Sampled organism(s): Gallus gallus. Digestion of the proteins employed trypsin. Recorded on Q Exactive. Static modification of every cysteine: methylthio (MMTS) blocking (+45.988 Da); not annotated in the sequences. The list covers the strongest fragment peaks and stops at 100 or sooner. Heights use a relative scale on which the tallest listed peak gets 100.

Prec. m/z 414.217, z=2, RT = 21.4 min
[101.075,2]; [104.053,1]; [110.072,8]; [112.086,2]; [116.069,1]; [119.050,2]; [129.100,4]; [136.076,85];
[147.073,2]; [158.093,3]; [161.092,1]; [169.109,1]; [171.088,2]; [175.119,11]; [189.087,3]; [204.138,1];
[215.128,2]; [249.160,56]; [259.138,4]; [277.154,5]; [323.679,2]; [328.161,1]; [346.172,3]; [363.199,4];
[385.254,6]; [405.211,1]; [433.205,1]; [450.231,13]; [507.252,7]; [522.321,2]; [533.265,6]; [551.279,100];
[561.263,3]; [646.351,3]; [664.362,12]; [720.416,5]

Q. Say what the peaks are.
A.
112.09,imm(R-NH3)
136.08,imm(Y)
158.09,y1-NH3
161.09,internal TS-CO
175.12,y1
189.09,internal TS
249.16,a2
259.14,y2-NH3
277.15,b2
323.68,y6-H2O++
346.17,y3-NH3
363.20,y3
405.21,precursor-H2O++
433.21,y4-NH3
450.23,y4
533.27,y5-H2O
551.28,y5
646.35,y6-H2O
664.36,y6

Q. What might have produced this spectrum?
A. YITSSTR
Reliability: almost certain
Alternatives: nothing close

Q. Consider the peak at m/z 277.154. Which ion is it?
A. m/z 277.154 is b2: the first 2 residues (YI), charge 1+.